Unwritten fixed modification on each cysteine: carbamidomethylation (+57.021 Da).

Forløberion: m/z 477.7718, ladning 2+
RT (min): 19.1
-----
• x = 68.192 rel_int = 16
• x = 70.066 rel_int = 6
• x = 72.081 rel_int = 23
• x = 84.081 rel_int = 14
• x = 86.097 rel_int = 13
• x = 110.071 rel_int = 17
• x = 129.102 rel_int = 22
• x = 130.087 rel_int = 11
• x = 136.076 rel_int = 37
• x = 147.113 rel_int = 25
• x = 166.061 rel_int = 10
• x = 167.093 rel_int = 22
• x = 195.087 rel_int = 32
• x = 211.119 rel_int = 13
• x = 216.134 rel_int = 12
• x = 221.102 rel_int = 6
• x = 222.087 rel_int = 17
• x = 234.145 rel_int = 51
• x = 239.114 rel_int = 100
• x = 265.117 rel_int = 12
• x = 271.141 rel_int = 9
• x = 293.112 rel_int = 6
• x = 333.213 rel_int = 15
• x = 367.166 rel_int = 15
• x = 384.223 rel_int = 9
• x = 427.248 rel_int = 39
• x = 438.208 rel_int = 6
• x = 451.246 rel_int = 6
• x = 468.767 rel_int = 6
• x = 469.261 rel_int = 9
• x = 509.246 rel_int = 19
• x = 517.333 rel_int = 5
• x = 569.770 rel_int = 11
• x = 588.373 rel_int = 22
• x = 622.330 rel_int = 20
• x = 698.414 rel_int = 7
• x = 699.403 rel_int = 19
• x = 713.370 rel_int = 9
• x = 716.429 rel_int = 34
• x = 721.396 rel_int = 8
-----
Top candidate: THQAAIVSK [0.99]
Share of listed intensity explained: 73%
Cleavages seen: 8 of 8
Neutral mass: 953.529 Da
Order taken from the database: none
Explained peaks:
y1 147.113
y2 234.145
y3 333.213
y5 517.333
y6 588.373
y7 716.429
y8++ 427.248
b2 239.114
b4 438.208
b5 509.246
b6 622.330
b7 721.396
y1-H2O 129.102
y1-NH3 130.087
y2-H2O 216.134
y7-H2O 698.414
y7-NH3 699.403
b2-H2O 221.102
a2 211.119
p-H2O++ 468.767
p-NH3++ 469.261
internal QAA 271.141
internal QAAI 384.223
imm V 72.081
imm K-NH3 84.081
imm L/I 86.097
imm H 110.071

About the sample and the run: Origin (species): Homo sapiens. Conditions of this sample: strain: HCA2-hTert; material: primary fibroblasts; genotype: ATG5 knockout; treatment: heavy SILAC labeling (13C6 Arg, 13C6 Lys); time: 4 days of labeling; medium: SILAC MEM with 15% dialyzed FBS; setting: confluent quiescent culture; fraction: 4. Fragmentation: HCD.